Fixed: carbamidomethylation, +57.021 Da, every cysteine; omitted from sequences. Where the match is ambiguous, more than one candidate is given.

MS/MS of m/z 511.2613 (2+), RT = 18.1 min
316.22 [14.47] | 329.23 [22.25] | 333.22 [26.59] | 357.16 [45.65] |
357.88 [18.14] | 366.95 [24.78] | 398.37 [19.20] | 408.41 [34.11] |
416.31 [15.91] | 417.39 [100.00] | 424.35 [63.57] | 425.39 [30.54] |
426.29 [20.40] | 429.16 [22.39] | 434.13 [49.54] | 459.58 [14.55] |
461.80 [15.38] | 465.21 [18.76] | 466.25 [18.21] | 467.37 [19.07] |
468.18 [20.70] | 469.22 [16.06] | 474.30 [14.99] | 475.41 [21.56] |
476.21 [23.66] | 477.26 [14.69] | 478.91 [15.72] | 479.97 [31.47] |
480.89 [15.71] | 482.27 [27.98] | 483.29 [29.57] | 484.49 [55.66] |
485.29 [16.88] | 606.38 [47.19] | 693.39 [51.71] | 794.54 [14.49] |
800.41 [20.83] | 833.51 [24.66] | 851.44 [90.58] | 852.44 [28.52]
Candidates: {"GLGTSTTAEGK": "99%"}
Mass error: -0.7 ppm; Bonds covered: 5 of 10; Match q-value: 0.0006; From protein: DNA topoisomerase 2 (TCDM_03128, V5BUD4); Protein positions: 591-601; Taxon: Trypanosoma cruzi; Stretches of unproven order: G1-L2, T6-A8, E9-K11
Peak identities:
y3-NH3: 316.22
b4: 329.23
y3: 333.22
b5: 416.31
y6: 606.38
y7: 693.39
y8: 794.54
b9-H2O: 800.41
y9: 851.44
y9 M+1: 852.44

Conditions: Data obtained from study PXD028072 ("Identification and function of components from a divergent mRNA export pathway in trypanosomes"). The sample derives from Trypanosoma cruzi Dm28c. Experimental condition: strain: Dm28c; treatment: pull-down bait TceIF4AIII. Proteolytic enzyme: trypsin. The instrument used was LTQ Orbitrap XL ETD. Low-resolution MS/MS; allow 0.5 m/z on fragment masses.